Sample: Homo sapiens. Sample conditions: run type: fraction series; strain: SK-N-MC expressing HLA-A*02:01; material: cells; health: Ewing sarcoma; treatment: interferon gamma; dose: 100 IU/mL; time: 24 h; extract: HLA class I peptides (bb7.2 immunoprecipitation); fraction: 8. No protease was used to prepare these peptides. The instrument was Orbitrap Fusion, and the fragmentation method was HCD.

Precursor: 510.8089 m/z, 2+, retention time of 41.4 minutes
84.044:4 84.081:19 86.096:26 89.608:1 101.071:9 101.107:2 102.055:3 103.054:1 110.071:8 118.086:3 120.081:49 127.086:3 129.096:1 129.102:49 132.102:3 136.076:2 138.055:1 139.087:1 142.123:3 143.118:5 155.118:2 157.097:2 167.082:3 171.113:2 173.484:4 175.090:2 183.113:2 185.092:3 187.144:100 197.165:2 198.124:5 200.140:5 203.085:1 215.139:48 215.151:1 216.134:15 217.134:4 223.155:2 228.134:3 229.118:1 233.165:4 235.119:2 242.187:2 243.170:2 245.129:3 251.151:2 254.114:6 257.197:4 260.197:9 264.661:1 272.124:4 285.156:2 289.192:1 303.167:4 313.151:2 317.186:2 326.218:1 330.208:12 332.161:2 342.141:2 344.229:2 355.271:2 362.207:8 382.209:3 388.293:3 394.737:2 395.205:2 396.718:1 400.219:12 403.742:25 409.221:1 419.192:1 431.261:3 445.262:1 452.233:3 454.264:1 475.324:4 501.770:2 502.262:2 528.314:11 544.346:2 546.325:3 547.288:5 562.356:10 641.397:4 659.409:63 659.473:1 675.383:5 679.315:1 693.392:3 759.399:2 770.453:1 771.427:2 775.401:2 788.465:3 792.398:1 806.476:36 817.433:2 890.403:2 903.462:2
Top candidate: TLFPSSKKL, very high, 99%
Mods: none | Elemental formula: C48H81N11O13 | Precursor mass error: +1.7 ppm | Matched intensity: 73% | Backbone bonds with an ion: 7 of 8 | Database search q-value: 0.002 | From protein: Chromosome alignment-maintaining phosphoprotein 1 (CHAMP1, Q96JM3) | Residues: 611-619 | Taxon: Homo sapiens | Measured neutral mass: 1019.603 Da | Residues the ladder does not order: T1-L2
What each peak is:
84.081,imm(K-NH3)
86.096,imm(L/I)
101.107,imm(K)
120.081,imm(F)
132.102,y1
157.097,internal PS-CO
167.082,internal PS-H2O
185.092,internal PS
187.144,a2
198.124,internal SK-H2O
215.139,b2
216.134,internal SK
217.134,internal FP-CO
242.187,y2-H2O
243.170,y2-NH3
245.129,internal FP
254.114,internal PSS-H2O
257.197,internal KK
260.197,y2
272.124,internal PSS
285.156,internal SSK-H2O
303.167,internal SSK
326.218,internal SKK-H2O
330.208,y6(2+)
332.161,internal FPS
344.229,internal SKK
362.207,b3
388.293,y3
394.737,y7-H2O(2+)
400.219,internal PSSK
403.742,y7(2+)
419.192,internal FPSS
431.261,internal SSKK
445.262,b8(2+)
475.324,y4
528.314,internal PSSKK
544.346,y5-H2O
562.356,y5
641.397,y6-H2O
659.409,y6
788.465,y7-H2O
806.476,y7